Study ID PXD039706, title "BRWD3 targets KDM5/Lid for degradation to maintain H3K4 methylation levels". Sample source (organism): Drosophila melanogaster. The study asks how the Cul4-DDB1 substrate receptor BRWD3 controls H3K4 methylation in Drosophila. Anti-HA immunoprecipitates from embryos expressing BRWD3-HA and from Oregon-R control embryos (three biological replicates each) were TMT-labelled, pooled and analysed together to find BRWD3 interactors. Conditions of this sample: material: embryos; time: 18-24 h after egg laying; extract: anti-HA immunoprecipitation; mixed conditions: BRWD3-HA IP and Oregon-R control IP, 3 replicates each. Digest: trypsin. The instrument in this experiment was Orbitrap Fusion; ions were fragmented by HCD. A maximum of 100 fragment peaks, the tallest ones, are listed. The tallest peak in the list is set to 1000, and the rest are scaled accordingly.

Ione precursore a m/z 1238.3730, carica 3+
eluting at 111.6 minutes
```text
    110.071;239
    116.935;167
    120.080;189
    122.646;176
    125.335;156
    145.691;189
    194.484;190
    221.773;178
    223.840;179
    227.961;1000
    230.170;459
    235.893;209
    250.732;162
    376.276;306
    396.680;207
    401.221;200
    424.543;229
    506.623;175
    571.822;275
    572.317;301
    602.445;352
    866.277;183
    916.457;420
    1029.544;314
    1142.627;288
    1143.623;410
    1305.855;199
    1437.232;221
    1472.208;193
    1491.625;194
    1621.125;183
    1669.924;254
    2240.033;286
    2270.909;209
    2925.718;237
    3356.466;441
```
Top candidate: (tmt)-SQEVQDLLLLDVTPLSLGIETAGGVM(ox)SVLIK(tmt)
Confidence in the match: 0.60
Fragment annotation: tag ion (230.170); b6 (916.457); y3 (602.445); b7 (1029.544); y1 (376.276); b8 (1142.627)